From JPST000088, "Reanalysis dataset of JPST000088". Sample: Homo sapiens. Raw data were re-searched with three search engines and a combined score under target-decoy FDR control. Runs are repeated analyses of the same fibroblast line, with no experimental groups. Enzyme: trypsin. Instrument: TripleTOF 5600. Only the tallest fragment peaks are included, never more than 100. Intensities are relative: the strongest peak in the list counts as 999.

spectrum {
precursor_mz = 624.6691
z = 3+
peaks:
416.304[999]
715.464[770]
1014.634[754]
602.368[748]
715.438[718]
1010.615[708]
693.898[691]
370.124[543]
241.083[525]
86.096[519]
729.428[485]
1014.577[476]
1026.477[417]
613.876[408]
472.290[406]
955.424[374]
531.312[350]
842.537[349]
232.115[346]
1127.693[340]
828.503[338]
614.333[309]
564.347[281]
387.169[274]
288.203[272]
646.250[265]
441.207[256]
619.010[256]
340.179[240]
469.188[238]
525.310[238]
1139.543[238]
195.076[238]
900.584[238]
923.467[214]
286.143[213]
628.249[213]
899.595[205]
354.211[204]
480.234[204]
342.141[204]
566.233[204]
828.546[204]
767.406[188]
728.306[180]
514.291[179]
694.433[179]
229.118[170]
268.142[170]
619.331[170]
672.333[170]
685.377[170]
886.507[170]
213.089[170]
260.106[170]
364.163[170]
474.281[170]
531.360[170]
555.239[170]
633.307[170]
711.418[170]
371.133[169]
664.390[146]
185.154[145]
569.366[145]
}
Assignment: QEEVC(+57.02)VIDALLADIRK
Assignment confidence: 99%
Elemental formula: C80H138N22O27S
Mass error: +1.7 ppm
Intensity explained: 48%
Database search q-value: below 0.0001
From protein: Inverted formin-2 (INF2, Q27J81)
Taxon: Homo sapiens
Precursor neutral mass: 1870.985 Da
Peak assignments: y3 (416.304), y5 (602.368), y6 (715.438), y12^2+ (693.898), b3-NH3 (370.124), b2-NH3 (241.083), L/I immonium (86.096), y9 (1014.577), b9-H2O (1026.477), y11^2+ (613.876), b8-H2O (955.424), VC(+57.02)-CO internal (232.115), y10 (1127.693), y10^2+ (564.347), b5 (646.250), prec-NH3^3+ (619.010), b4-NH3 (469.188), b10-H2O (1139.543), b5-H2O (628.249), y7 (828.546), b6-NH3 (728.306), y4-NH3 (514.291), EV internal (229.118), y12-NH3^2+ (685.377), VC(+57.02) internal (260.106)